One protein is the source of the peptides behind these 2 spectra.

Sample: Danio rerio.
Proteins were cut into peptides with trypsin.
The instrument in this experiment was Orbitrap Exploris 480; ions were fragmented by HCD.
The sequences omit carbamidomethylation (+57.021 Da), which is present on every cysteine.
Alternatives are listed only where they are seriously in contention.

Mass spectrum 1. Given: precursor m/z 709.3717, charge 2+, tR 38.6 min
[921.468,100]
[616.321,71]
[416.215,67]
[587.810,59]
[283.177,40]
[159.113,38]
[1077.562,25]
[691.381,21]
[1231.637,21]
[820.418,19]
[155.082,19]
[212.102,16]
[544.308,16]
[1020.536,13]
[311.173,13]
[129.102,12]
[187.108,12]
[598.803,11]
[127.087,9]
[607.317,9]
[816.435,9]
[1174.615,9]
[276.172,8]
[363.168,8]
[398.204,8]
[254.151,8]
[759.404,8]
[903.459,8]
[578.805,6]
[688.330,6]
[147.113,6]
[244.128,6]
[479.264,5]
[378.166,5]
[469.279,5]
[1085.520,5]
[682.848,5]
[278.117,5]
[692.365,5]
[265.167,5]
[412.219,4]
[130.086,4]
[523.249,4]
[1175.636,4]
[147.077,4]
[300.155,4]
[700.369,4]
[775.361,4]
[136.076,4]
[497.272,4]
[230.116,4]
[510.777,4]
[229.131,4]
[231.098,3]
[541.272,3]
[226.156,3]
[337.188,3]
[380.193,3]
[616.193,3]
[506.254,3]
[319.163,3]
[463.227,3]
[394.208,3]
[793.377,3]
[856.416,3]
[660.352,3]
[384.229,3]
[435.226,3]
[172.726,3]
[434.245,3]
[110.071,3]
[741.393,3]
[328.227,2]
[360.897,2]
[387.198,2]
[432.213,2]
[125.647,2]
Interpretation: SVGPGVTEFKPGDK
Posterior probability: 0.99
Marked peaks:
m/z 127.09: internal-GP-CO
m/z 129.10: y1-H2O
m/z 130.09: y1-NH3
m/z 147.11: y1
m/z 155.08: internal-GP
m/z 159.11: a2
m/z 187.11: b2
m/z 212.10: internal-GPG
m/z 226.16: internal-KP
m/z 231.10: internal-TE
m/z 244.13: b3
m/z 254.15: internal-VGP
m/z 276.17: internal-FK
m/z 283.18: internal-KPG
m/z 311.17: internal-VGPG
m/z 319.16: y3
m/z 378.17: internal-TEF
m/z 380.19: b5-H2O
m/z 398.20: b5
m/z 416.22: y4
m/z 469.28: a6
m/z 479.26: b6-H2O
m/z 497.27: b6
m/z 510.78: y9²⁺
m/z 544.31: y5
m/z 578.81: b12²⁺
m/z 587.81: y11²⁺
m/z 607.32: y12-H2O²⁺
m/z 616.32: y12²⁺
m/z 691.38: y6
m/z 700.37: precursor-H2O²⁺
m/z 820.42: y7
m/z 856.42: b9-H2O
m/z 903.46: y8-H2O
m/z 921.47: y8
m/z 1020.54: y9
m/z 1077.56: y10
m/z 1174.62: y11
m/z 1231.64: y12

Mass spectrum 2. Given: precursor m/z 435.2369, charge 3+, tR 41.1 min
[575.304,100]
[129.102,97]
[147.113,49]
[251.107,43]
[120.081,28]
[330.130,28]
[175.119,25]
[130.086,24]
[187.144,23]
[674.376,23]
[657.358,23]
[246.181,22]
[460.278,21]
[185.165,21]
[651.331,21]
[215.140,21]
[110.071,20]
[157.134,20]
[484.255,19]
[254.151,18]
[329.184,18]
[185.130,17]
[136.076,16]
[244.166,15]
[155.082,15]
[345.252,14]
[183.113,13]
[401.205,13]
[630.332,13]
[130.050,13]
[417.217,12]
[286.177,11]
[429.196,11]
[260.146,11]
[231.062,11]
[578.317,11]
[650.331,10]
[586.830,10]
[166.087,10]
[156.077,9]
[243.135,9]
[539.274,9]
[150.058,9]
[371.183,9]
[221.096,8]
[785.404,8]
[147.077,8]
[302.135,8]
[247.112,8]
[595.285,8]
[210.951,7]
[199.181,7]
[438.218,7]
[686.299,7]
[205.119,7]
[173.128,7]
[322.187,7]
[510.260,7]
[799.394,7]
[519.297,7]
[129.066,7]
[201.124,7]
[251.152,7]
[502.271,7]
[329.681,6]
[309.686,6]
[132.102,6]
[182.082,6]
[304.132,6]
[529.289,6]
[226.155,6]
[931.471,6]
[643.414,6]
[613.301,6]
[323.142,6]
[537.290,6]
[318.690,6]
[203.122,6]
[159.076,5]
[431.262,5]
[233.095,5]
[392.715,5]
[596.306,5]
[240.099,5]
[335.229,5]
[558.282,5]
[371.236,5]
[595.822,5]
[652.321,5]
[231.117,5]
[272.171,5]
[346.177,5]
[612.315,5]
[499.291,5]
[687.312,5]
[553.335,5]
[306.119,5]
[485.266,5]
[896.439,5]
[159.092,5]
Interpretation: MKLEQVN(+0.98)DVVK
Posterior probability: 0.99
Marked peaks:
m/z 129.10: y1-H2O
m/z 130.09: y1-NH3
m/z 147.11: y1
m/z 173.13: y3²⁺
m/z 246.18: y2
m/z 260.15: b2
m/z 330.13: internal-VN(+0.98)D
m/z 345.25: y3
m/z 392.72: y7-H2O²⁺
m/z 429.20: internal-VN(+0.98)DV
m/z 460.28: y4
m/z 484.26: b4-H2O
m/z 499.29: internal-KLEQ
m/z 502.27: b4
m/z 558.28: y5-NH3
m/z 575.30: y5
m/z 578.32: y10-NH3²⁺
m/z 586.83: y10²⁺
m/z 612.32: b5-H2O
m/z 613.30: b5-NH3
m/z 630.33: b5
m/z 657.36: y6-NH3
m/z 674.38: y6
m/z 785.40: y7-NH3
m/z 931.47: y8

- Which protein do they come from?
  Alcohol dehydrogenase 8b isoform X1 (adh8b, A0AC58H0Q9).

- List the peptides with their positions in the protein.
  SVGPGVTEFKPGDK (77-90), MKLEQVNDVVK (350-360).

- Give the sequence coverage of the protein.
  Coverage by residue: 25 of 376 (7%).